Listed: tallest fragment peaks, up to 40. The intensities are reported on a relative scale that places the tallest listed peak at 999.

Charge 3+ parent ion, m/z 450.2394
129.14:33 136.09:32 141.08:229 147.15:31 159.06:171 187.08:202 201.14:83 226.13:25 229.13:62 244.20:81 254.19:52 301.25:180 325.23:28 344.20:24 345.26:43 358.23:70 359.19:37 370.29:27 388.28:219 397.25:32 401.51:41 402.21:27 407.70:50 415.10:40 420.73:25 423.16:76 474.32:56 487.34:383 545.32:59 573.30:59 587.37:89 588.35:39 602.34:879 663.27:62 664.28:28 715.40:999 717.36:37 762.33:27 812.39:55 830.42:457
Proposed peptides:
1. VRIM(+15.99)GPNYTPGK (confidence 0.90)
Modifications: oxidation on M4
Monoisotopic mass: 1347.6969 Da
Explained intensity: 10%
Bonds covered: 3 of 11
Organism: Homo sapiens
Observed mass: 1347.696 Da
Residues the ladder does not order: V1-Y8, P10-G11
Peak assignments:
* 136.09 = imm Y
* 147.15 = y1
* 187.08 = y2-NH3
* 301.25 = y3
* 402.21 = y4
* 474.32 = b8²⁺

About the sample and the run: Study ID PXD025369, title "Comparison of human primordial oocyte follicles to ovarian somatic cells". The sample material stems from Homo sapiens. The protease here was trypsin. Spectra were acquired by HCD fragmentation; the instrument was Orbitrap Eclipse. Fragment m/z values are accurate only to about 0.5.